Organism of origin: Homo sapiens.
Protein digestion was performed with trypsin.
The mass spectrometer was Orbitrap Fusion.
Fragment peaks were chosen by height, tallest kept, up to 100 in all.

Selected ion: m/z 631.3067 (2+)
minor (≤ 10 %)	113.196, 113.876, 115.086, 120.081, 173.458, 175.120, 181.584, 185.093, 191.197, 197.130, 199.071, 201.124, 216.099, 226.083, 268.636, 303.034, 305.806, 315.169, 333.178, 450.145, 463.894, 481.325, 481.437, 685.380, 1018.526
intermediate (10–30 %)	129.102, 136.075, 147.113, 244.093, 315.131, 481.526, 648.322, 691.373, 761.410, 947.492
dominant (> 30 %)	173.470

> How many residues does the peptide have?
11 amino acid residues.

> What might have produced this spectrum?
  NEAWLSEVEGK, 99%

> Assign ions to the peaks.
147.113 = y1; 333.178 = y3; 648.322 = y6; 761.410 = y7; 947.492 = y8; 1018.526 = y9; 244.093 = b2; 315.131 = b3; 129.102 = y1-H2O; 315.169 = y3-H2O; 226.083 = b2-H2O; 216.099 = a2

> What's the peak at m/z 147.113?
The ion y1 gives the peak at m/z 147.113; it corresponds to the last residue (K), charge 1+.

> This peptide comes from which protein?
Formin-binding protein 1-like (FNBP1L, Q5T0N5), residues 468 to 478.